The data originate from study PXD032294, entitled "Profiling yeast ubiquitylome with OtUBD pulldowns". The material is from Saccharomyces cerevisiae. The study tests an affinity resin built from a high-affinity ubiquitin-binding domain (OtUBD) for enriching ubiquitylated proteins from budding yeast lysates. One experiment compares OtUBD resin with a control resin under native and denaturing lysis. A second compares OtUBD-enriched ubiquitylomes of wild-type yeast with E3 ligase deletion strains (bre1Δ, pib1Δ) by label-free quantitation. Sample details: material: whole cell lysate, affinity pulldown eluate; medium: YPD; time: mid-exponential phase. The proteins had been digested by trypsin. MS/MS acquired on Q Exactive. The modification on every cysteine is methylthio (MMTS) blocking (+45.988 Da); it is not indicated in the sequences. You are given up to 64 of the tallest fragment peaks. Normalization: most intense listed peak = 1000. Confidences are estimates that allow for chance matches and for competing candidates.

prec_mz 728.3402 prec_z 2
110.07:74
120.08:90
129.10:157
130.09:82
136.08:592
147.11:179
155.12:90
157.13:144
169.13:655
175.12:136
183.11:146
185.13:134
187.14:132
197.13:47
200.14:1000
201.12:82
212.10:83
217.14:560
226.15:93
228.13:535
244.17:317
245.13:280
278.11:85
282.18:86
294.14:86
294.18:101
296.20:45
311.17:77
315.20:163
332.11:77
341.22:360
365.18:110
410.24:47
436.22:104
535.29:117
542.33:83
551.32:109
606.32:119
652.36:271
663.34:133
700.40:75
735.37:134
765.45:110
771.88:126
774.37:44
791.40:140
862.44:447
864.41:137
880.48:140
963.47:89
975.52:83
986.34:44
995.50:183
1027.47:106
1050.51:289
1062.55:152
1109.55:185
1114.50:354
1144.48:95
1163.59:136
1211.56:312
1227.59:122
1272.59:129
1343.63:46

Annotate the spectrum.
y(1) (147.11) | y(2) (244.17) | y(3) (315.20) | y(5) (535.29) | y(6) (663.34) | y(7) (791.40) | y(8) (862.44) | y(9) (975.52) | y(10) (1062.55) | y(11) (1211.56) | b(2) (245.13) | y(1)-H2O (129.10) | y(1)-NH3 (130.09) | y(2)-H2O (226.15) | y(7)-NH3 (774.37) | a(2) (217.14) | imm. Y (136.08)

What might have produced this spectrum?
LMCSLAQQGYAPK
Probability: 99%

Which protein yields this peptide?
Valine amino-acid permease (BAP3, P41815), residues 400 to 412.

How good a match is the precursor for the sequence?
By calculation the m/z is 728.3433, which means an error of -4.2 ppm.